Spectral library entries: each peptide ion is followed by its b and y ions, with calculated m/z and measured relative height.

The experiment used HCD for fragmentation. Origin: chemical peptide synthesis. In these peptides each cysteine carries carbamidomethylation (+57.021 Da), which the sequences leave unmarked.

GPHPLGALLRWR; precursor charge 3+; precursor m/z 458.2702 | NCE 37
1. pk 541.3351 100 = y(9)(2+)
2. pk 492.8087 15 = y(8)(2+)
3. pk 292.1404 13 = b(3)
4. pk 175.1190 11 = y(1)
5. pk 871.5261 10 = y(7)
6. pk 436.2667 8 = y(7)(2+)
7. pk 609.8646 6 = y(10)(2+)
8. pk 984.6102 6 = y(8)
9. pk 155.0815 5 = b(2)
10. pk 361.1983 4 = y(2)
11. pk 1081.6630 2 = y(9)
12. pk 856.5040 1 = b(9)

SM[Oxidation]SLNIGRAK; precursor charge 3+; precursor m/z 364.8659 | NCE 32
1. pk 431.2725 100 = y(4)
2. pk 658.3995 67 = y(6)
3. pk 544.3566 43 = y(5)
4. pk 235.0747 21 = b(2)
5. pk 322.1067 9 = b(3)
6. pk 272.6819 8 = y(5)(2+)
7. pk 329.7034 8 = y(6)(2+)
8. pk 386.2454 6 = y(7)(2+)
9. pk 147.1128 5 = y(1)
10. pk 429.7614 5 = y(8)(2+)
11. pk 771.4835 5 = y(7)
12. pk 218.1499 4 = y(2)
13. pk 374.2510 4 = y(3)
14. pk 216.1399 2 = y(4)(2+)
15. pk 435.1908 2 = b(4)
16. pk 858.5156 2 = y(8)

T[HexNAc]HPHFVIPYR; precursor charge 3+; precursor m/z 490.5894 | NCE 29
1. pk 1028.5676 100 = y(8)
2. pk 514.7874 84 = y(8)(2+)
3. pk 794.4559 29 = y(6)
4. pk 435.2350 16 = y(3)
5. pk 647.3875 14 = y(5)
6. pk 466.2610 12 = y(7)(2+)
7. pk 931.5148 8 = y(7)
8. pk 548.3191 7 = y(4)
9. pk 175.1190 4 = y(1)
10. pk 583.3169 3 = y(9)(2+)

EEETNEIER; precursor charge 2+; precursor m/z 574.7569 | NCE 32
1. pk 660.3311 100 = y(5)
2. pk 761.3788 100 = y(6)
3. pk 890.4214 82 = y(7)
4. pk 175.1190 71 = y(1)
5. pk 417.2456 69 = y(3)
6. pk 304.1616 57 = y(2)
7. pk 546.2882 46 = y(4)
8. pk 259.0925 21 = b(2)

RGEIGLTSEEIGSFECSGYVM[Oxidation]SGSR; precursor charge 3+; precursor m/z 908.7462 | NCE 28
1. pk 1072.5270 100 = b(10)
2. pk 959.4251 59 = y(9)
3. pk 1119.4558 57 = y(10)
4. pk 872.3931 50 = y(8)
5. pk 1185.6110 50 = b(11)
6. pk 652.3083 48 = y(6)
7. pk 553.2399 41 = y(5)
8. pk 1329.6644 38 = b(13)
9. pk 1248.4983 36 = y(11)
10. pk 406.2045 34 = y(4)
11. pk 943.4843 30 = b(9)
12. pk 727.4097 28 = b(7)
13. pk 815.3716 27 = y(7)
14. pk 626.3621 25 = b(6)
15. pk 536.7671 24 = b(10)(2+)
16. pk 1242.6324 24 = b(12)
17. pk 136.0730 19 = immonium Y
18. pk 1539.6202 19 = y(14)
19. pk 814.4418 17 = b(8)
20. pk 1476.7329 14 = b(14)
21. pk 621.8199 13 = b(12)(2+)
22. pk 1395.5668 13 = y(12)
23. pk 175.1190 12 = y(1)
24. pk 1605.7755 12 = b(15)
25. pk 319.1725 11 = y(3)
26. pk 343.1725 10 = b(3)
27. pk 665.3359 9 = b(13)(2+)
28. pk 456.2565 8 = b(4)

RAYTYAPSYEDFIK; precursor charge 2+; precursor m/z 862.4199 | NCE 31
1. pk 1317.5746 100 = b(11)
2. pk 726.3569 94 = b(6)
3. pk 147.1128 49 = y(1)
4. pk 1464.6431 45 = b(12)
5. pk 260.1969 38 = y(2)
6. pk 407.2653 26 = y(3)
7. pk 655.3198 17 = b(5)
8. pk 910.4418 17 = b(8)
9. pk 998.4829 17 = y(8)
10. pk 1577.7271 16 = b(13)
11. pk 1202.5476 15 = b(10)
12. pk 1073.5051 14 = b(9)
13. pk 522.2922 12 = y(4)
14. pk 659.2910 10 = b(11)(2+)
15. pk 1069.5200 4 = y(9)
16. pk 412.2085 2 = b(7)(2+)

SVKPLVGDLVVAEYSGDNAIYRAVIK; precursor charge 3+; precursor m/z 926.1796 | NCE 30
1. pk 1231.6681 100 = y(23)(2+)
2. pk 1077.0656 27 = y(20)(2+)
3. pk 1126.5997 17 = y(21)(2+)
4. pk 1306.7114 17 = y(12)
5. pk 1047.6310 14 = y(9)
6. pk 260.1969 13 = y(2)
7. pk 147.1128 11 = y(1)
8. pk 1219.6793 11 = y(11)
9. pk 1469.7747 11 = y(13)
10. pk 624.4079 10 = b(6)
11. pk 749.4669 10 = y(6)
12. pk 884.9650 10 = y(16)(2+)
13. pk 1669.8544 10 = y(15)
14. pk 187.1077 8 = b(2)
15. pk 524.3191 8 = y(9)(2+)
16. pk 909.5404 8 = b(9)
17. pk 991.0413 8 = y(18)(2+)
18. pk 1008.6088 8 = b(10)
19. pk 1598.8173 8 = y(14)
20. pk 412.2554 6 = b(4)
21. pk 735.3910 6 = y(13)(2+)
22. pk 796.4564 6 = b(8)
23. pk 835.4308 6 = y(15)(2+)
24. pk 1768.9229 6 = y(16)
25. pk 315.2027 5 = b(3)
26. pk 525.3395 5 = b(5)
27. pk 586.4035 5 = y(5)
28. pk 610.3433 5 = y(11)(2+)
29. pk 862.5509 5 = y(7)
30. pk 934.4993 5 = y(17)(2+)
31. pk 1183.1417 5 = y(22)(2+)
32. pk 1295.7156 5 = y(24)(2+)
33. pk 504.8080 3 = b(10)(2+)
34. pk 1162.6578 3 = y(10)
35. pk 653.8593 2 = y(12)(2+)
36. pk 654.3821 2 = b(13)(2+)
37. pk 799.9123 2 = y(14)(2+)
38. pk 933.5880 2 = y(8)

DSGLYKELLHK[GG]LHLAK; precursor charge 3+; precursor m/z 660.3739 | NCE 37
1. pk 147.1128 100 = y(1)
2. pk 218.1499 93 = y(2)
3. pk 823.5148 90 = y(6)
4. pk 960.5737 78 = y(7)
5. pk 260.0877 76 = b(3)
6. pk 803.9750 64 = y(12)(2+)
7. pk 722.4434 63 = y(11)(2+)
8. pk 331.2340 62 = y(3)
9. pk 581.3770 55 = y(5)
10. pk 468.2929 53 = y(4)
11. pk 793.3727 46 = b(7)
12. pk 480.7905 44 = y(7)(2+)
13. pk 373.1718 43 = b(4)
14. pk 906.4567 41 = b(8)
15. pk 658.3959 36 = y(10)(2+)
16. pk 203.0663 35 = b(2)
17. pk 1019.5408 30 = b(9)
18. pk 1073.6578 26 = y(8)
19. pk 889.0278 24 = y(14)(2+)
20. pk 1315.7844 23 = y(10)
21. pk 824.9439 22 = b(13)(2+)
22. pk 1156.5997 19 = b(10)
23. pk 1186.7419 19 = y(9)
24. pk 860.5170 17 = y(13)(2+)
25. pk 756.4145 15 = b(12)(2+)
26. pk 536.2351 13 = b(5)
27. pk 699.8724 13 = b(11)(2+)
28. pk 537.3325 11 = y(8)(2+)
29. pk 593.8746 11 = y(9)(2+)
30. pk 881.4860 8 = b(14)(2+)
31. pk 664.3301 7 = b(6)
32. pk 412.2610 6 = y(6)(2+)

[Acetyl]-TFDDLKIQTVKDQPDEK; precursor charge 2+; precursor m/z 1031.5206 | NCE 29
1. pk 521.1878 100 = b(4)
2. pk 488.2351 99 = y(4)
3. pk 875.4509 63 = b(7)
4. pk 1300.6743 52 = y(11)
5. pk 859.4156 48 = y(7)
6. pk 893.9465 44 = b(15)(2+)
7. pk 616.2937 41 = y(5)
8. pk 771.4303 41 = y(13)(2+)
9. pk 958.4840 41 = y(8)
10. pk 1059.5317 41 = y(9)
11. pk 1187.5902 41 = y(10)
12. pk 634.2719 38 = b(5)
13. pk 731.3206 35 = y(6)
14. pk 276.1554 34 = y(2)
15. pk 714.8883 31 = y(12)(2+)
16. pk 1446.7474 26 = b(12)
17. pk 1428.7693 25 = y(12)
18. pk 828.9438 23 = y(14)(2+)
19. pk 1003.5095 19 = b(8)
20. pk 1574.8060 16 = b(13)
21. pk 406.1609 14 = b(3)
22. pk 959.9915 12 = y(16)(2+)
23. pk 391.1823 9 = y(3)
24. pk 1203.6256 9 = b(10)
25. pk 886.4573 6 = y(15)(2+)
26. pk 291.1339 5 = b(2)
27. pk 1331.7206 5 = b(11)
28. pk 650.8408 4 = y(11)(2+)
29. pk 762.3668 4 = b(6)
30. pk 787.9067 4 = b(13)(2+)
31. pk 1104.5571 4 = b(9)
32. pk 147.1128 3 = y(1)

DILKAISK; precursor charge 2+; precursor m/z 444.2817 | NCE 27
1. pk 659.4450 100 = y(6)
2. pk 229.1183 51 = b(2)
3. pk 546.3610 47 = y(5)
4. pk 386.7682 30 = y(7)(2+)
5. pk 418.2660 29 = y(4)
6. pk 330.2262 25 = y(6)(2+)
7. pk 234.1448 21 = y(2)
8. pk 147.1128 20 = y(1)
9. pk 654.4185 14 = b(6)
10. pk 541.3344 11 = b(5)
11. pk 342.2024 7 = b(3)
12. pk 741.4505 7 = b(7)
13. pk 347.2289 6 = y(3)
14. pk 470.2973 4 = b(4)

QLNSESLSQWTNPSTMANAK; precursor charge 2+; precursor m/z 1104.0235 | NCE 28
1. pk 819.4029 100 = y(8)
2. pk 1034.4935 54 = y(10)
3. pk 1220.5729 51 = y(11)
4. pk 933.4459 31 = y(9)
5. pk 1435.6635 28 = y(13)
6. pk 403.2299 21 = y(4)
7. pk 332.1928 19 = y(3)
8. pk 534.2704 14 = y(5)
9. pk 242.1499 13 = b(2)
10. pk 1348.6315 13 = y(12)
11. pk 635.3181 12 = y(6)
12. pk 572.2675 6 = b(5)
13. pk 1635.7795 6 = y(15)
14. pk 356.1928 5 = b(3)
15. pk 772.3835 5 = b(7)
16. pk 859.4156 5 = b(8)
17. pk 147.1128 3 = y(1)
18. pk 218.1499 3 = y(2)

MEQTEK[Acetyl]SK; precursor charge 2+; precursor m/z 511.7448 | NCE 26
1. pk 762.3992 100 = y(6)
2. pk 261.0904 70 = b(2)
3. pk 634.3406 61 = y(5)
4. pk 891.4418 43 = y(7)
5. pk 404.2504 17 = y(3)
6. pk 234.1448 14 = y(2)
7. pk 533.2930 14 = y(4)
8. pk 389.1489 13 = b(3)
9. pk 147.1128 12 = y(1)

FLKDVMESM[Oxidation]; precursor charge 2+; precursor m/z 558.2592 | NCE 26
1. pk 253.0853 100 = y(2)
2. pk 166.0532 89 = y(1)
3. pk 855.3586 66 = y(7)
4. pk 863.4332 51 = b(7)
5. pk 734.3906 31 = b(6)
6. pk 950.4652 27 = b(8)
7. pk 513.1683 23 = y(4)
8. pk 261.1598 21 = b(2)
9. pk 382.1279 13 = y(3)
10. pk 968.4427 13 = y(8)
11. pk 504.2816 12 = b(4)
12. pk 475.7362 4 = b(8)(2+)
13. pk 727.2637 3 = y(6)
14. pk 389.2547 2 = b(3)
15. pk 432.2202 2 = b(7)(2+)
16. pk 612.2368 2 = y(5)
17. pk 484.7250 1 = y(8)(2+)

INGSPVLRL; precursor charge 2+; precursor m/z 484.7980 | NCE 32
1. pk 597.4083 100 = y(5)
2. pk 741.4617 73 = y(7)
3. pk 855.5047 58 = y(8)
4. pk 299.2078 16 = y(5)(2+)
5. pk 228.1343 15 = b(2)
6. pk 684.4403 12 = y(6)
7. pk 285.1557 8 = b(3)
8. pk 401.2871 7 = y(3)
9. pk 500.3555 6 = y(4)
10. pk 288.2030 5 = y(2)
11. pk 837.4941 3 = b(8)
12. pk 419.2507 2 = b(8)(2+)
13. pk 372.1878 1 = b(4)